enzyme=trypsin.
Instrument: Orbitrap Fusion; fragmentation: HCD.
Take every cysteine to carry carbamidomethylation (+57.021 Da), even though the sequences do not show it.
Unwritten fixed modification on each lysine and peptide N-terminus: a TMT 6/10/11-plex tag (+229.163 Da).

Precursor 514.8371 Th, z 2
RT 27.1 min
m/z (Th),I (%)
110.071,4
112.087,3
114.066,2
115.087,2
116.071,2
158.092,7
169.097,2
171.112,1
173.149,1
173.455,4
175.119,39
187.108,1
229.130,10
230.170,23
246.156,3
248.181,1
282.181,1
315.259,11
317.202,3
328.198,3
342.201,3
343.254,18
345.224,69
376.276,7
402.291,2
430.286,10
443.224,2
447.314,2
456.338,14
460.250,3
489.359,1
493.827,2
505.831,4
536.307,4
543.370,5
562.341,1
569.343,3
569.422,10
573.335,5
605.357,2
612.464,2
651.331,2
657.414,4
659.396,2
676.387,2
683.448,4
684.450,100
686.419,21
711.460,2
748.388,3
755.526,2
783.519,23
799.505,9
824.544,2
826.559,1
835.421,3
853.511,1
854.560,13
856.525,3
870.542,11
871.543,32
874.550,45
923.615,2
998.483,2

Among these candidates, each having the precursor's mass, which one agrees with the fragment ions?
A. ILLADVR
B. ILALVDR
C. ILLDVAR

C. Matches (b and y ions) = 8 for A, 6 for B and 12 for C.

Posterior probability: 99%
Fragment assignments: y1 = 175.119; y2 = 246.156; y3 = 345.224; y4 = 460.250; y5 = 573.335; y6 = 686.419; b1 = 343.254; b2 = 456.338; b3 = 569.422; b4 = 684.450; b5 = 783.519; b6 = 854.560; y1-NH3 = 158.092; y2-NH3 = 229.130; y3-NH3 = 328.198; y4-NH3 = 443.224; a1 = 315.259; a5 = 755.526; a6 = 826.559; parent-H2O^2 = 505.831; internal-VA = 171.112; internal-LLD = 342.201; R-NH3 immonium = 112.087; whole tag = 230.170
Likely also present: SIIPAIVHYSPDCK/4 at m/z 515.29, with y1 = 376.276; b2 = 430.286; y2 = 536.307; b3 = 543.370; y3 = 651.331; b5 = 711.460; y4 = 748.388; b6 = 824.544; y5 = 835.421; b7 = 923.615; y6 = 998.483